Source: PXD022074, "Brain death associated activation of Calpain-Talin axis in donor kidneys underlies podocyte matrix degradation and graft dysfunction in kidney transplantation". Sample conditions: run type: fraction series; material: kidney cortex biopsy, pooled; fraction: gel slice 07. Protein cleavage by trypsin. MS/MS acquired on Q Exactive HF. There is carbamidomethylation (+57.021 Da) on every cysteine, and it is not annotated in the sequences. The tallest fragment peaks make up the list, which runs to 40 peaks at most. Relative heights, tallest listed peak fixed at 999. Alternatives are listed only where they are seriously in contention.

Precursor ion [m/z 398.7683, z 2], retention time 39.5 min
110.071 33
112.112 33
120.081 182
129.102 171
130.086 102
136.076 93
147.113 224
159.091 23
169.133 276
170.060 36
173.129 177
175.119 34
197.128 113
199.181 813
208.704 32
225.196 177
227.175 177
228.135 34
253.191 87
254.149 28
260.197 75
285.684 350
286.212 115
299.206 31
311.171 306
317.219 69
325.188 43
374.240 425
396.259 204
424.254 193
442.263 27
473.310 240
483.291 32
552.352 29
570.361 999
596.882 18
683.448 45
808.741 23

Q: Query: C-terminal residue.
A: It is lysine (K).

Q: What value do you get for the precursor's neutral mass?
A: Computed: 795.522 Da. Method: (m/z − 1.00728) × 2.

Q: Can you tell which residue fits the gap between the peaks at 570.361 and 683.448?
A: The residue mass of leucine or isoleucine (L/I) is 113.084, which matches the gap of 113.087.

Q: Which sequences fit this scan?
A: {"ILPVGGIK": 0.98}

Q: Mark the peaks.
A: 129.102 is y1-H2O, 130.086 is y1-NH3, 147.113 is y1, 169.133 is internal-PV-CO, 197.128 is internal-PV, 199.181 is a2, 227.175 is b2, 228.135 is internal-GGI, 254.149 is internal-PVG, 260.197 is y2, 285.684 is y6^2, 299.206 is y3-H2O, 311.171 is internal-PVGG, 317.219 is y3, 374.240 is y4, 424.254 is internal-PVGGI, 473.310 is y5, 570.361 is y6, 683.448 is y7

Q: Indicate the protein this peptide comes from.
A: Lon protease homolog, mitochondrial (LONP1, P36776), residues 889 to 896.

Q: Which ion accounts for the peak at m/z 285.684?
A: Ion: y6^2. m/z: 285.684. Corresponds to the last 6 residues (PVGGIK), charge 2+.

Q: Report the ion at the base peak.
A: m/z 570.361 is identified as y6, representing the last 6 residues (PVGGIK), charge 1+.